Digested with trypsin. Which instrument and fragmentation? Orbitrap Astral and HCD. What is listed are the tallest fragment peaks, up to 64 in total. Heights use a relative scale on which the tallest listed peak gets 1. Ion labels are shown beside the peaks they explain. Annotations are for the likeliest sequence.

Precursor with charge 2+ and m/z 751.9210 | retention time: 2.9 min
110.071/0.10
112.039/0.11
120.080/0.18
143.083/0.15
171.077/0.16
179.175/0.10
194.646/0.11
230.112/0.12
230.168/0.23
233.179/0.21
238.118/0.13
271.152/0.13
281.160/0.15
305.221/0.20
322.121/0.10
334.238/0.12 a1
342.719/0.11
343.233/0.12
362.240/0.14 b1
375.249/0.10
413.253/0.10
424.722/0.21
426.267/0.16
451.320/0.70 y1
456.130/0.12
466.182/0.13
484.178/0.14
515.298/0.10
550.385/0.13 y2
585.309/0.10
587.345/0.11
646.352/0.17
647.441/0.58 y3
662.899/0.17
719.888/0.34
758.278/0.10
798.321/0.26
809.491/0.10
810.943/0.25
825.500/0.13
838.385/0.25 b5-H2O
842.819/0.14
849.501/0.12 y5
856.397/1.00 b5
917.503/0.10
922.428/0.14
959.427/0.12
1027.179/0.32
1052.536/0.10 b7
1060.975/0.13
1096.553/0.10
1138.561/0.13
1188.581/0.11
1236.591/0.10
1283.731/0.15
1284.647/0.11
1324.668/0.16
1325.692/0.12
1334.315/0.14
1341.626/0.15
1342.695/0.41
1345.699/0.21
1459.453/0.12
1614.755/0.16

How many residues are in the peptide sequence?
It contains 8 residues.

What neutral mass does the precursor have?
1501.827 Da, the result of (m/z minus 1.00728) times 2.

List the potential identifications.
(+304.21)-GYESDPVK(+304.21) (prob. 0.99)

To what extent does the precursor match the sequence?
From the calculated m/z, 751.9210, an error of +0.1 ppm follows.

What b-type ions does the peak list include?
b1, b5 and b7.

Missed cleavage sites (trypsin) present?
No missed cleavages.

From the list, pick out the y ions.
y1, y2, y3 and y5.